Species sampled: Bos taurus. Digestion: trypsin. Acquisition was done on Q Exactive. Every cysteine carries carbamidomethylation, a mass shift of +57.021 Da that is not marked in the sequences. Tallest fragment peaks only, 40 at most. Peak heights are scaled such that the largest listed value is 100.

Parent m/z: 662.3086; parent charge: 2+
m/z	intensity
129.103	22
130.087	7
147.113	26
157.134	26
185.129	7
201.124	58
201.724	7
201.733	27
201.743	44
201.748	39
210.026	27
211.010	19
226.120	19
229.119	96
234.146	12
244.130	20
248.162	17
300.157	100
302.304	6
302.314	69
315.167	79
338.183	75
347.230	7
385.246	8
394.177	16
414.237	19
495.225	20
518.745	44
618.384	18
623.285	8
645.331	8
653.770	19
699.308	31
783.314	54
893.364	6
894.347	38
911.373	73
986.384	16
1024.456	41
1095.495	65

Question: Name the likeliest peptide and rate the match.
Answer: VEAIQCQTCSK
Probability: 99%
Other candidates: -

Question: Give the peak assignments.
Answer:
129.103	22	y1-H2O
130.087	7	y1-NH3
147.113	26	y1
157.134	26	internal-AI-CO
185.129	7	internal-AI
201.124	58	a2
201.724	7	?
201.733	27	?
201.743	44	?
201.748	39	?
210.026	27	?
211.010	19	?
226.120	19	?
229.119	96	b2
234.146	12	y2
244.130	20	?
248.162	17	?
300.157	100	b3
302.304	6	?
302.314	69	?
315.167	79	?
338.183	75	?
347.230	7	?
385.246	8	?
394.177	16	y3
414.237	19	?
495.225	20	y4
518.745	44	?
618.384	18	?
623.285	8	y5
645.331	8	?
653.770	19	?
699.308	31	?
783.314	54	y6
893.364	6	y7-H2O
894.347	38	y7-NH3
911.373	73	y7
986.384	16	?
1024.456	41	y8
1095.495	65	y9

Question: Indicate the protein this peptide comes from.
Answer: ZAR1-like protein (ZAR1L, Q1XFL1), residues 265 to 275.

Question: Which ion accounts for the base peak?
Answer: The signal at m/z 300.157 corresponds to b3, namely the first 3 residues (VEA), charge 1+.